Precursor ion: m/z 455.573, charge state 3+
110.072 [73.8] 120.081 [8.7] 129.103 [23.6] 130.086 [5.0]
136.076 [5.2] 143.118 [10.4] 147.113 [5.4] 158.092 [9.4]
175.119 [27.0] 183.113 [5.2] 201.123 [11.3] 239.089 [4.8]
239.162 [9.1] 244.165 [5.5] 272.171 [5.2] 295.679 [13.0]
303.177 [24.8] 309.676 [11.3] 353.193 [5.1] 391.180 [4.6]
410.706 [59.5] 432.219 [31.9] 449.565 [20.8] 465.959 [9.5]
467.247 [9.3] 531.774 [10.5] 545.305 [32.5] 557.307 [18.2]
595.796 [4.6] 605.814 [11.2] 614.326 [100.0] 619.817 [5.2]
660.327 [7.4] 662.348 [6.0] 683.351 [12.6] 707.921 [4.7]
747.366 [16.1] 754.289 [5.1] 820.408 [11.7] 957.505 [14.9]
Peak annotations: 175.119: y1 +R; 303.177: y3 +GA; 432.219: y4 +E; 545.305: y5 +I; 660.327: y6 +D; 747.366: y7 +S; 957.505: y9 +PL; 557.307: y10++ +R; 614.326: y11++ +N; 309.676: b5++; 353.193: b6++ +S; 820.408: b7 +D; 410.706: b7++; 467.247: b8++ +I; 531.774: b9++ +E; 595.796: b11++ +GA; 158.092: y1-NH3; 605.814: y11-NH3++; 391.180: b3-NH3; 449.565: prec-H2O+++; 183.113: int. LS-H2O; 201.123: int. LS; 110.072: Imm-H
Assignment: HNRPLSDIEGAR, 99%
PTMs: none | Chemical formula: C56H93N21O19 | Matched intensity: 79% | Bonds covered: 9 of 11 | Measured neutral mass: 1363.697 Da

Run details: Origin (species): Homo sapiens. Proteins were subjected to digestion with trypsin. Acquired with HCD fragmentation.